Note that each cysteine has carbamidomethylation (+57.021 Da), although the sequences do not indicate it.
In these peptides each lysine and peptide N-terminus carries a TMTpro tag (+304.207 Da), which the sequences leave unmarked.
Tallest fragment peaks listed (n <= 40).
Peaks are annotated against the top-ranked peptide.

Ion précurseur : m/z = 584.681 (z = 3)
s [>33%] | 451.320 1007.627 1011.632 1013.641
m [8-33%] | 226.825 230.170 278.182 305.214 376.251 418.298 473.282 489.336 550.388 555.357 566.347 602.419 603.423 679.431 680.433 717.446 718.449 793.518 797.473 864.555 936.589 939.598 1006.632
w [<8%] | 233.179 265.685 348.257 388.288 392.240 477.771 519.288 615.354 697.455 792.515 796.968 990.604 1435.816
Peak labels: 451.32 [y1], 550.39 [y2], 697.46 [y3], 418.30 [b1], 555.36 [b2], 278.18 [b2++], 392.24 [b4++], 477.77 [b6++], 680.43 [y3-NH3], 519.29 [b7-H2O++], 305.21 [whole tag]
What it could be:
#1 LHVEGNTFVK | 99%
PTMs: only the fixed ones
Monoisotopic mass: 1751.0227 Da
Matched intensity: 24%
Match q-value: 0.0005
Protein: Cell wall surface anchor family protein (Bd1712, Q6MMC4)
Residues: 1143-1152
Taxon: Bdellovibrio bacteriovorus
Measured neutral mass: 1751.021 Da
Order not shown by the fragments: V3-E4, G5-N6

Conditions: Biological source: Bdellovibrio bacteriovorus HD100. The sample: strain: HD100 and K-12 MG1655; material: cell pellet; genotype: wild type; medium: Ca/HEPES buffer. Proteins were digested with trypsin. Source instrument: Orbitrap Fusion Lumos.